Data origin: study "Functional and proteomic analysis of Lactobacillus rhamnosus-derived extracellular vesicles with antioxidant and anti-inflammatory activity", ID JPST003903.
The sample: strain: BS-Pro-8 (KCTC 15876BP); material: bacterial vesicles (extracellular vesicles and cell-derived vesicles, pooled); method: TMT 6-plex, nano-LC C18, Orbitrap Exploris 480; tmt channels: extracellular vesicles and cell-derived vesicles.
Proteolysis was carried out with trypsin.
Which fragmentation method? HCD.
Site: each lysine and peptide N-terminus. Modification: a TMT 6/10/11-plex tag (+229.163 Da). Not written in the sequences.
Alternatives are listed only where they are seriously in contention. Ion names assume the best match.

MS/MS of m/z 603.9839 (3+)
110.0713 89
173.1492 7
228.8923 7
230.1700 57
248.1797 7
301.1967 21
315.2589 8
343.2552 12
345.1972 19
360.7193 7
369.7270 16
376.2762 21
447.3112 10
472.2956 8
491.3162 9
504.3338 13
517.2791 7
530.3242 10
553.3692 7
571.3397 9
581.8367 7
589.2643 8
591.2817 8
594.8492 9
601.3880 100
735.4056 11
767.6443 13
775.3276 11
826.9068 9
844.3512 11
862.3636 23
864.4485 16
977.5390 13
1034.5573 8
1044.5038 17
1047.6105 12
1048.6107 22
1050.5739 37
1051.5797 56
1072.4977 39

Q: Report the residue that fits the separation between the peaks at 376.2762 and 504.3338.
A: The spacing comes out at 128.0576. That corresponds to glutamine (Q), residue mass 128.0586.

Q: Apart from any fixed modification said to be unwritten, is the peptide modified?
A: Yes. Mods: deamidation on N1.

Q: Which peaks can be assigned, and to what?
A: 376.2762 (y1 +K), 504.3338 (y2 +Q), 601.3880 (y3 +P), 301.1967 (y3++), 369.7270 (y4++ +H), 345.1972 (b1 +N(+0.98)), 589.2643 (b3 +ED), 775.3276 (b5 +GE), 862.3636 (b6 +S), 1072.4977 (b8 +PL), 844.3512 (b6-H2O), 1044.5038 (a8), 110.0713 (imm H), 230.1700 (intact tag)

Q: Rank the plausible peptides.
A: N(+0.98)EDGESPLHPQK (prob. 0.99)